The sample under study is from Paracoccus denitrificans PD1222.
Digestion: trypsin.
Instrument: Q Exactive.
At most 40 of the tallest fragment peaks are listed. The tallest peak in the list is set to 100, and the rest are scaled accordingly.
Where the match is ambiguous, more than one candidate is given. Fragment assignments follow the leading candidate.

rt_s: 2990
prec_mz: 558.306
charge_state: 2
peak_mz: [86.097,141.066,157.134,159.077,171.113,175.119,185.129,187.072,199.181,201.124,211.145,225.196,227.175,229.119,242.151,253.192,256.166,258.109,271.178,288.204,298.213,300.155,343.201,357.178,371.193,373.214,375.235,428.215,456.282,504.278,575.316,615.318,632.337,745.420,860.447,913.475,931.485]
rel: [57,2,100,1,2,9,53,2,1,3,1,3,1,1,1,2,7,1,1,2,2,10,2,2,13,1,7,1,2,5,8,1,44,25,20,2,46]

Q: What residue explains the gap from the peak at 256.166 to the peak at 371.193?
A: Observed difference: 115.027. Matching residue: aspartate (D). Residue mass: 115.027.

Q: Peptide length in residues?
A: 11 amino acid residues.

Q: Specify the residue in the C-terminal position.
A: Arginine [R].

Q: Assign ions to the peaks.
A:
175.12 y1
288.20 y2
375.24 y3
504.28 y4
575.32 y5
632.34 y6
745.42 y7
373.21 y7(2+)
860.45 y8
931.49 y9
185.13 b2
256.17 b3
371.19 b4
271.18 y2-NH3
913.48 y9-H2O
157.13 a2
343.20 a4
159.08 internal-AD-CO
171.11 internal-LG
187.07 internal-AD
201.12 internal-SI
229.12 internal-DL
242.15 internal-LGA
258.11 internal-GAE
300.16 internal-IAD
357.18 internal-ADLG
86.10 Imm-L/I

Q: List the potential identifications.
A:
  AIADLGAESIR (almost certain)

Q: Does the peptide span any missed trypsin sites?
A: Zero missed sites.

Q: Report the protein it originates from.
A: GatB/Yqey domain protein (Pden_2164, A1B412), residues 112 to 122.

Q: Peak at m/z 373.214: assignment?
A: The ion y7(2+) gives the peak at m/z 373.214; it corresponds to the last 7 residues (LGAESIR), charge 2+.